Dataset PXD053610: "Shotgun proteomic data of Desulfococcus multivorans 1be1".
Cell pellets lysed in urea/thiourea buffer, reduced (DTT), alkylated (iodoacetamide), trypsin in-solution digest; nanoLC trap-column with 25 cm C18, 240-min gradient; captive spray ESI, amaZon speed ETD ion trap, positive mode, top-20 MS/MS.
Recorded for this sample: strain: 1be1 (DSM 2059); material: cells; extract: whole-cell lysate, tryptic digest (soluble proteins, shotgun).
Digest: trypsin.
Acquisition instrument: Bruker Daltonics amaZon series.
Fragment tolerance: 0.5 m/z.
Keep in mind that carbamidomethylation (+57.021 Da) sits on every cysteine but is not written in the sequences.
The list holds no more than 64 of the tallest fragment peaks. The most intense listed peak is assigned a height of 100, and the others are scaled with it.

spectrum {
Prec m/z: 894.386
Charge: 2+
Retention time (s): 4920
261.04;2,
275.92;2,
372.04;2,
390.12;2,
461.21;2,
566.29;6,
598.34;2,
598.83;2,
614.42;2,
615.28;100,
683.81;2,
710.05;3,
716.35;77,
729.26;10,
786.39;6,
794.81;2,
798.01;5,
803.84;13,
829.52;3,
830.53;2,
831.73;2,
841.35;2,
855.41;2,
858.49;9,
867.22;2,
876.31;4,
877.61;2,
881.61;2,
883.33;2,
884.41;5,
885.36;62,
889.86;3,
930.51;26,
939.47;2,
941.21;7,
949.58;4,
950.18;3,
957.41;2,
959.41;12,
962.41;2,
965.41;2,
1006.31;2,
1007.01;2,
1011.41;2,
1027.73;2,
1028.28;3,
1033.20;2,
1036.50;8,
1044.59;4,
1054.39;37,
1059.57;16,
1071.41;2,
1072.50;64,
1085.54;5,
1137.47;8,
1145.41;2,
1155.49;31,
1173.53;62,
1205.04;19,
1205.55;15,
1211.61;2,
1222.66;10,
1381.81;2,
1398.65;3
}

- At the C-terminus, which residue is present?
  Lysine (K)

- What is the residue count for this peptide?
  Peptide length = 16 residues.

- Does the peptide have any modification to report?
  Negative.

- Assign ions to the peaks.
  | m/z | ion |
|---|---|
| 461.21 | y4+ |
| 566.29 | b5+ |
| 615.28 | y6+ |
| 716.35 | y7+ |
| 729.26 | b6+ |
| 786.39 | y14++ |
| 829.52 | y8+ |
| 830.53 | y8+ isotope |
| 858.49 | b7+ |
| 885.36 | precursor-H2O++ |
| 930.51 | y9+ |
| 959.41 | b8+ |
| 1044.59 | a9+ |
| 1054.39 | b9-H2O+ |
| 1059.57 | y10+ |
| 1072.50 | b9+ |
| 1155.49 | b10-H2O+ |
| 1173.53 | b10+ |
| 1205.55 | y11-NH3+ |
| 1222.66 | y11+ |
| 1398.65 | b13+ |

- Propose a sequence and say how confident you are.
  1. TDDYAYETLTPGAENK - 99%